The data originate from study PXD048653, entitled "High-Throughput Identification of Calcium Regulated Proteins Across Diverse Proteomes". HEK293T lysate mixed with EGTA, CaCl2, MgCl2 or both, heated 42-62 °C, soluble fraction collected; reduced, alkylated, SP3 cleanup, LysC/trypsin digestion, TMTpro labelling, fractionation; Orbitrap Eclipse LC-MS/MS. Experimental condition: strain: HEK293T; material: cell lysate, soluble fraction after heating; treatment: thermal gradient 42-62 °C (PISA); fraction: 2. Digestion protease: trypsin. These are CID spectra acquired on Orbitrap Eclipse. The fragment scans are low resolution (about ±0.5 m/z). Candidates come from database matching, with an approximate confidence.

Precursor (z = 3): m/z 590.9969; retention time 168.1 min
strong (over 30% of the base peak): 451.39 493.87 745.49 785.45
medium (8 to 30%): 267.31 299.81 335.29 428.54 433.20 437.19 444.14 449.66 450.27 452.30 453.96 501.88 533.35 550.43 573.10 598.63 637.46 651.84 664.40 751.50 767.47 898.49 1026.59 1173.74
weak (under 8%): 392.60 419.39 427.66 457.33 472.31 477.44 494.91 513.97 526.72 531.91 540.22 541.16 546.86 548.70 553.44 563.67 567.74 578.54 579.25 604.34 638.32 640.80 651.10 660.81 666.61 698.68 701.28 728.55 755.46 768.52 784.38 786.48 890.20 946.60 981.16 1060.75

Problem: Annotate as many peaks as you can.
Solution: y2²⁺ 299.81 | b4 444.14 | b8²⁺ 449.66 | y1 451.39 | y1 isotope 452.30 | y5²⁺ 493.87 | b9²⁺ 513.97 | y6²⁺ 550.43 | y2 598.63 | b11-H2O²⁺ 651.84 | y8²⁺ 664.40 | y3-NH3 728.55 | y3 745.49 | b7-H2O 767.47 | b7 785.45 | b7 isotope 786.48 | b8 898.49 | b9 1026.59 | b10 1173.74

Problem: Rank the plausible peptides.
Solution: LNTDPMLLQFFK[TMTpro] 99%